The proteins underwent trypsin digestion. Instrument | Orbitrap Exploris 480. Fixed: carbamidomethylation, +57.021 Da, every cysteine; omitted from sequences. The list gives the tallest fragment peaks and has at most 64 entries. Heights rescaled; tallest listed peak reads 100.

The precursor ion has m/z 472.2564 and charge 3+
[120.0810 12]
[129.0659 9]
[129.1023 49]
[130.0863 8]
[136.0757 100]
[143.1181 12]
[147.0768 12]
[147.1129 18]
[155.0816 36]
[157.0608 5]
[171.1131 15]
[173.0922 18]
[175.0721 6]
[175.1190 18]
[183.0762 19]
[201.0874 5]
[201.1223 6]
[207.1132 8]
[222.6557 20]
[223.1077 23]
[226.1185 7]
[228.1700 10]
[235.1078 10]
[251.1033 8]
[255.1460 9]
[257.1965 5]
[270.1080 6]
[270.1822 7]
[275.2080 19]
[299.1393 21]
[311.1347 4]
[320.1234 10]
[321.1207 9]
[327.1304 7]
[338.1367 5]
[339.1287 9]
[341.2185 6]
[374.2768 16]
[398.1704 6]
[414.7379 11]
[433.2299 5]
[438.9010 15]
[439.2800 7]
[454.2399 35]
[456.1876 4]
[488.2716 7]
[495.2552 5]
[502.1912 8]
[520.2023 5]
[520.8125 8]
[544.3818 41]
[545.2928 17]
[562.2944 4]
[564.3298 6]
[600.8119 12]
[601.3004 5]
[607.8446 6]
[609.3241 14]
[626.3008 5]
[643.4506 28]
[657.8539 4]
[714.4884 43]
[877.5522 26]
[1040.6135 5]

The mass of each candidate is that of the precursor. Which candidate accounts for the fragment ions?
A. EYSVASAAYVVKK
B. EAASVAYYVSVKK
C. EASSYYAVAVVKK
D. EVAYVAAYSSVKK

C: EASSYYAVAVVKK. Count the b and y ions that match: 3 for A, 5 for B, 13 for C and 4 for D.

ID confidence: high
Marked peaks: y1-H2O 129.1023, y1-NH3 130.0863, immonium Y 136.0757, internal AV-CO 143.1181, internal SS-CO 147.0768, y1 147.1129, internal SS-H2O 157.0608, internal AV 171.1131, a2 173.0922, internal SS 175.0721, b2-H2O 183.0762, b2 201.0874, internal YA-CO 207.1132, internal SY-CO 223.1077, internal VK 228.1700, internal YA 235.1078, internal SY 251.1033, y2-H2O 257.1965, b3-H2O 270.1080, internal VAV 270.1822, y2 275.2080, internal SSY-H2O 320.1234, internal SSY 338.1367, internal AVAV 341.2185, y3 374.2768, internal YYA 398.1704, y8 2+ 439.2800, b5-H2O 520.2023, y9 2+ 520.8125, y5 544.3818, y10 2+ 564.3298, y11 2+ 607.8446, y6 643.4506, y7 714.4884, y8 877.5522, y9 1040.6135